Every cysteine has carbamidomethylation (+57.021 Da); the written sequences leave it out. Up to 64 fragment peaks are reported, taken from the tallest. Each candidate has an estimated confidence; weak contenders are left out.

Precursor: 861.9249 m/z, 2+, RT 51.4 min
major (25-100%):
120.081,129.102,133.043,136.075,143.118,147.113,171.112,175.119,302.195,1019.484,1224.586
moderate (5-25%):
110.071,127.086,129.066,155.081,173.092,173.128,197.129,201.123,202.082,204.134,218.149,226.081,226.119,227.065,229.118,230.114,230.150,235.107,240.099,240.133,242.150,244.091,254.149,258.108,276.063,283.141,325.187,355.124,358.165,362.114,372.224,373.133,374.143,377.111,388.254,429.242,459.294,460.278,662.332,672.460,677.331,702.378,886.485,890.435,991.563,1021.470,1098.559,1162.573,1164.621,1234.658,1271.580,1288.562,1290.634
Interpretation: GLATAM[Oxidation]EM[Oxidation]ALDQAGIAK
Certainty: 99%
Modified residues: oxidation on M6 and oxidation on M8
Bonds covered: 8 of 16
Source protein: Nodulation protein E (KASII, A0A1P8BJW1)
Organism: Phaeodactylum tricornutum
Residues whose order the peaks leave open: G1-L2, T4-M6, E7-L10, D11-Q12, G14-I15
Fragment ions:
129.102: y1-H2O
143.118: a2
147.113: y1
171.112: b2
201.123: y2-NH3
218.149: y2
242.150: b3
325.187: b4-H2O
388.254: y4
459.294: y5
702.378: y7
1021.470: b10
1162.573: y11

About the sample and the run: The sample was obtained from Phaeodactylum tricornutum. The protease here was trypsin. Recorded with HCD fragmentation (instrument: Q Exactive HF).